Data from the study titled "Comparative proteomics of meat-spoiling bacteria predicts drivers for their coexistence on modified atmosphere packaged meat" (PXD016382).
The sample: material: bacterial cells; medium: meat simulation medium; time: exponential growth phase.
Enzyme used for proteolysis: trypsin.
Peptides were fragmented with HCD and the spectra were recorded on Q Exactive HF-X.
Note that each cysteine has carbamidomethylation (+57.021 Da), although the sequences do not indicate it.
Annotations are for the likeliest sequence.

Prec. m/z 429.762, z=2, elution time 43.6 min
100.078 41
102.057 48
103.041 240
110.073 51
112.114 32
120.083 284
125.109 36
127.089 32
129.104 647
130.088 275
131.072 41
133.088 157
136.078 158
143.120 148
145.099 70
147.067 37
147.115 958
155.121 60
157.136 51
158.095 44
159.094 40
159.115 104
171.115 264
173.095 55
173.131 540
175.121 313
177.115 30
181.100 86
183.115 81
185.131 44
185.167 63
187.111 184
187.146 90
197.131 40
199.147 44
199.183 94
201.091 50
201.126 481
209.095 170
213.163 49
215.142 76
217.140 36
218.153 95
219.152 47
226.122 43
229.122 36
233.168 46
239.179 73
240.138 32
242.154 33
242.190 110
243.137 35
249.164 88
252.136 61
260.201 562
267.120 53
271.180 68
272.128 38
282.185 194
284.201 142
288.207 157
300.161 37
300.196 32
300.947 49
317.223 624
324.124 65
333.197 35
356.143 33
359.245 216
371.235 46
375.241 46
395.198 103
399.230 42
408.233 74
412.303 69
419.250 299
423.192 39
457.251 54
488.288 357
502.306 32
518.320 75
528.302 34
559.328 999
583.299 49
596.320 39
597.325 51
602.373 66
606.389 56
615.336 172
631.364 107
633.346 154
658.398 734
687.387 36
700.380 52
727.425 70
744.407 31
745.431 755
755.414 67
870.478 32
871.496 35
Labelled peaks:
102.057	imm(E)
158.095	y1-NH3
173.131	a2
175.121	y1
183.115	b2-H2O
201.126	b2
271.180	y2-NH3
272.128	internal AEA
282.185	b3-H2O
288.207	y2
300.161	internal VAE
300.196	b3
359.245	y3
371.235	b4
488.288	y4
559.328	y5
658.398	y6
727.425	y7-H2O
745.431	y7
Assignment: LSVAEALR
Confidence: 0.99
Not ruled out: none
Chemical formula: C37H67N11O12
Calculated monoisotopic mass: 857.4971 Da
Bond coverage: 7 of 7
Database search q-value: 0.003
From protein: CTP synthase (pyrG, A0A1D2JY35)
Protein positions: 307-314
Measured neutral mass: 857.509 Da
Specificity: one end was not made by the enzyme